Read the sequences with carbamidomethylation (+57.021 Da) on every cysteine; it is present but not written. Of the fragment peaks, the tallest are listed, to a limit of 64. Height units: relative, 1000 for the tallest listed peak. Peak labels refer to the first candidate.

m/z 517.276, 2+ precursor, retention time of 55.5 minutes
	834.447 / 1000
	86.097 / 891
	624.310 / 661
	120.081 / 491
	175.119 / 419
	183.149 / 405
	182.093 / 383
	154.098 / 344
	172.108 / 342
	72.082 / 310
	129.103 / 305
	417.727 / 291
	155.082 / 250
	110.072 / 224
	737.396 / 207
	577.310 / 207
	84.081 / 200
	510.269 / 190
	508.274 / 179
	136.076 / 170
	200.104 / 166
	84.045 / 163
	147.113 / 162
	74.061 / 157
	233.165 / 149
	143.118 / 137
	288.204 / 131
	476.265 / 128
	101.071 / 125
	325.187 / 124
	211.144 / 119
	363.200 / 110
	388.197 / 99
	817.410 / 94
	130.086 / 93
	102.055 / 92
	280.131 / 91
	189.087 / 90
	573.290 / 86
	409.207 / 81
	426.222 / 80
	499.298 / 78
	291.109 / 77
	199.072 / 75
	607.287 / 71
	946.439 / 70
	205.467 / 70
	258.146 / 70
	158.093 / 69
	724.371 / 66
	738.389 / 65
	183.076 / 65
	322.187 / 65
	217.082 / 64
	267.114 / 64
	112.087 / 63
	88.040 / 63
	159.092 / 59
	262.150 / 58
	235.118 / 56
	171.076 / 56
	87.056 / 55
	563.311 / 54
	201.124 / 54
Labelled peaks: 74.061: imm. T; 84.045: imm. Q-NH3; 86.097: imm. L/I; 87.056: imm. N; 101.071: a1; 112.087: imm. R-NH3; 120.081: imm. F; 158.093: y1-NH3; 171.076: int TS-H2O; 172.108: a2; 175.119: y1; 182.093: b2-H2O; 183.076: b2-NH3; 183.149: int PI-CO; 189.087: int TS; 200.104: b2; 211.144: int PI; 262.150: y2; 280.131: b3-NH3; 325.187: int PIN; 363.200: y3; 417.727: y7(2+); 508.274: prec-H2O(2+); 510.269: y4; 607.287: y5-NH3; 624.310: y5; 737.396: y6; 834.447: y7
Call: QAPINFTSR
ID confidence: confident, 99%
Also possible: none close
Modifications: none | Molecular formula: C45H72N14O14 | Explained intensity: 62% | Bond coverage: 7 of 8 | Species: Homo sapiens | Order not shown by the fragments: Q1-A2

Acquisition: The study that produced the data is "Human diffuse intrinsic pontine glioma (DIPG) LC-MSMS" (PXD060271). The sample analysed here came from Homo sapiens. Conditions of this sample: material: cells; extract: anti-Flag immunoprecipitation. The enzyme used for digestion was trypsin. Setup: Q Exactive HF, HCD.